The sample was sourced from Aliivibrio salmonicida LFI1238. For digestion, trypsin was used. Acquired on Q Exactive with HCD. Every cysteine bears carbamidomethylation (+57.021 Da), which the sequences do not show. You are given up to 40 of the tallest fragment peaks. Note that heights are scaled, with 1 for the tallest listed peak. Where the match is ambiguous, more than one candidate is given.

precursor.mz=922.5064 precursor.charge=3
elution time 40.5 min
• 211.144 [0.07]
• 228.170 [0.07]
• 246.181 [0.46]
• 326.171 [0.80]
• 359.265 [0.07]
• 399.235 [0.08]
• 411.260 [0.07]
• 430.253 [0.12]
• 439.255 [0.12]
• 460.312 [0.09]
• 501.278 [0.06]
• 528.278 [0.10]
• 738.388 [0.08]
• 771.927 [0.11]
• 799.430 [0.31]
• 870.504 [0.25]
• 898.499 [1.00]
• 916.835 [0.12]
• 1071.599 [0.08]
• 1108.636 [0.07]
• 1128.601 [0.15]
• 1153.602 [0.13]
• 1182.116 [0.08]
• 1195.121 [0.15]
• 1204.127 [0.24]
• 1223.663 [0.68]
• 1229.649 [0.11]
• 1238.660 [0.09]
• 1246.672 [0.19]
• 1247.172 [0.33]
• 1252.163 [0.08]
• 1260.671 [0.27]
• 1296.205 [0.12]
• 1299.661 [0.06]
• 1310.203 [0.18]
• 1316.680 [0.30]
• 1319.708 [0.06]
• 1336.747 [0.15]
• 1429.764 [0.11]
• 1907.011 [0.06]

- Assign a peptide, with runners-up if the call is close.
  RIEELTGVPIDIISTGPDRNETIVK
ID confidence: 99%

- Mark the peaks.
  211.14 internal-PI | 228.17 y2-H2O | 246.18 y2 | 326.17 internal-PID | 359.27 y3 | 399.24 b3 | 430.25 y7^2+ | 439.26 internal-PIDI | 460.31 y4 | 528.28 b4 | 771.93 y14^2+ | 799.43 b7 | 870.50 a8 | 898.50 b8 | 916.84 precursor-NH3^3+ | 1108.64 b10 | 1128.60 y10 | 1153.60 b21^2+ | 1195.12 b22-H2O^2+ | 1204.13 b22^2+ | 1223.66 b11 | 1229.65 y11 | 1252.16 b23-NH3^2+ | 1260.67 b23^2+ | 1296.21 y24-H2O^2+ | 1299.66 y12-NH3 | 1310.20 b24^2+ | 1316.68 y12 | 1336.75 b12 | 1429.76 y13 | 1907.01 b18

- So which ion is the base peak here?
  m/z 898.499 = b8; the first 8 residues (RIEELTGV), charge 1+.

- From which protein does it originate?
  Adenylosuccinate synthetase (purA, B6EMQ2), residues 408 to 432.

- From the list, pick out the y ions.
  y2, y3, y4, y7, y10, y11, y12, y13 and y14.